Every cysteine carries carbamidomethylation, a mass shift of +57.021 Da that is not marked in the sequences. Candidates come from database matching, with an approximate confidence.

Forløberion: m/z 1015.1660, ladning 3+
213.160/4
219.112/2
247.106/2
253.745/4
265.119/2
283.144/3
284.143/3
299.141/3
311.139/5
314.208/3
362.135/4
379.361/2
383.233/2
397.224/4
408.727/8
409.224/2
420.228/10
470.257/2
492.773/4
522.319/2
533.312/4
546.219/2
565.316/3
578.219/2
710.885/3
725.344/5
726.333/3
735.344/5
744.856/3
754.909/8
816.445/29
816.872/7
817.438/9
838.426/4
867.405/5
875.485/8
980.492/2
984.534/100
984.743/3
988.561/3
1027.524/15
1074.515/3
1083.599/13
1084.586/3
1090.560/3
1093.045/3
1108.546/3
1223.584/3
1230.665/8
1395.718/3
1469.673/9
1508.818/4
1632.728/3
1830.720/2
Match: IVTSSYTDLQDYTYYFVPAPWLCIK, secure
PTMs: only the fixed ones | Formula: C145H207N29O41S | Monoisotopic mass: 3042.4725 Da | Precursor mass error: +1.2 ppm | Matched intensity: 67% | Protein: AP-2 complex subunit alpha (NEMVEDRAFT_v1g236331, A7RH33) | Residues: 235-259 | Organism: Nematostella vectensis | Measured neutral mass: 3042.476 Da | Order not fixed by the main ion series: I1-V2, S4-D8, Y12-Y15, P18-A19, P20-W21, C23-K25
Fragment ions: 420.228 is y3, 533.312 is y4, 816.445 is y6, 408.727 is y6^2, 984.534 is y8, 492.773 is y8^2, 1083.599 is y9, 1230.665 is y10, 213.160 is b2, 314.208 is b3, 867.405 is b8, 980.492 is b9, 1108.546 is b10, 1223.584 is b11, 383.233 is b4-H2O, 470.257 is b5-H2O, 1469.673 is b13-H2O, 1632.728 is b14-H2O, 247.106 is internal YT-H2O, 265.119 is internal YT, 283.144 is internal YF-CO, 311.139 is internal YF, 397.224 is internal PWL, 565.316 is internal PAPWL, 725.344 is internal PAPWLC

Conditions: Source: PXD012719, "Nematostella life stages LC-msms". Species sampled: Nematostella vectensis. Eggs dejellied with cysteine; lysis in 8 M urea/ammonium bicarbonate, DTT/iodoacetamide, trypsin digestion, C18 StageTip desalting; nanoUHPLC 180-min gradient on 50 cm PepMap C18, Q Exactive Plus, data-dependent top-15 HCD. Protein cleavage by trypsin. The data were collected using HCD fragmentation.